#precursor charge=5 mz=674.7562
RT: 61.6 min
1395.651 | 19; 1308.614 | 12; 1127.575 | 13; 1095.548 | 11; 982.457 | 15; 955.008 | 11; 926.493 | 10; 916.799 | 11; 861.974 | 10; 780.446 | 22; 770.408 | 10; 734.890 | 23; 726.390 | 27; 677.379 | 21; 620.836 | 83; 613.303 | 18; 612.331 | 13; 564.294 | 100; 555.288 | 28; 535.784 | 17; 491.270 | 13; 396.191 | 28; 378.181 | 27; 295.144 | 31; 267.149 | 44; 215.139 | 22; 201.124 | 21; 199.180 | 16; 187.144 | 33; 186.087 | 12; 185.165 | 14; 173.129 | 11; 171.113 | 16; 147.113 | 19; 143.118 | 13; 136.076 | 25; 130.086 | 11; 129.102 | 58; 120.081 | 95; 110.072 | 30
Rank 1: FFTLLSGSLNSHGLELNADILGTDKINSGAHK, 90%
Elemental formula: C149H237N41O48 | Calculated mass: 3368.7365 Da | Precursor error: +2.4 ppm | Matched intensity: 82% | Cleavages seen: 12 of 31 | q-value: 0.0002
What each peak is: 564.294 is y11(2+); 120.081 is imm(F); 620.836 is y12(2+); 129.102 is y1-H2O; 267.149 is a2; 187.144 is internal TL-CO; 295.144 is b2; 110.072 is imm(H); 396.191 is b3; 555.288 is y11-H2O(2+); 726.390 is y7; 378.181 is b3-H2O; 734.890 is y14(2+); 215.139 is internal TL; 201.124 is internal LS; 677.379 is y13(2+); 147.113 is y1; 613.303 is y6; 535.784 is y10(2+); 171.113 is internal GL; 491.270 is b4-H2O; 1127.575 is y11; 143.118 is internal GL-CO; 186.087 is internal NA; 916.799 is y27(3+); 173.129 is internal LS-CO; 130.086 is y1-NH3; 770.408 is y15(2+)

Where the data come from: The proteins had been digested by trypsin. Acquired on Q Exactive HF-X.